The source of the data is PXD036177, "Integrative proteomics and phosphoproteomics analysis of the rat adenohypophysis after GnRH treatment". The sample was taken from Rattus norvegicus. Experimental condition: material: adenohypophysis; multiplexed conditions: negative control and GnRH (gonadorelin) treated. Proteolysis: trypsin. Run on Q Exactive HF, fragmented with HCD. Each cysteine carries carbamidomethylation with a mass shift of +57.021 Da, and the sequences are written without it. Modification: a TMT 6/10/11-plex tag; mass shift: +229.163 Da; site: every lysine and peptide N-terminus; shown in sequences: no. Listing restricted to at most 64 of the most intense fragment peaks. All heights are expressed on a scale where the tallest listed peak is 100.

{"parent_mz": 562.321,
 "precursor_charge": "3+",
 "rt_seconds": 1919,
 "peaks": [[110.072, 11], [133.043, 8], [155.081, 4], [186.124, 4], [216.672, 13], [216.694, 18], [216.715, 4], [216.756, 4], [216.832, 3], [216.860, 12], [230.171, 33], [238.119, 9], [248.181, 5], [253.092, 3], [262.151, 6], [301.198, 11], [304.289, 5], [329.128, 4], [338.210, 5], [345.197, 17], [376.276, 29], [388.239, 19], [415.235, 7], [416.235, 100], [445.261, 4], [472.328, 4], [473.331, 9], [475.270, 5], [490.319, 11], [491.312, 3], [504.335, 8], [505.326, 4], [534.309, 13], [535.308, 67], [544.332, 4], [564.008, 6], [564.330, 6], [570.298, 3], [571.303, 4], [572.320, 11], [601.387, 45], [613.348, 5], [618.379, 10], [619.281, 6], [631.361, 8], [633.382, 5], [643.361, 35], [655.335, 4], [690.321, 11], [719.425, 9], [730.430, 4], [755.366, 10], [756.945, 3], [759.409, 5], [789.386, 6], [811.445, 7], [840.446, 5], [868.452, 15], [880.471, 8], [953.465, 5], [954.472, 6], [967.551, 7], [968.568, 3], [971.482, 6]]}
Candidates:
  ENVAPACLPQK: 0.99
PTMs: only the fixed ones
Calculated mass: 1683.9384 Da
Backbone bonds with an ion: 7 of 10
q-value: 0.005
Assignments: y3 (601.387), b4 (643.361), cleaved tag (230.171), y1 (376.276), y3^2 (301.198), b3 (572.320), Imm-C(cam) (133.043), y2 (504.335), b6 (811.445), b7 (971.482), b7-H2O (953.465), a3 (544.332), internal-PAC (329.128), a2 (445.261)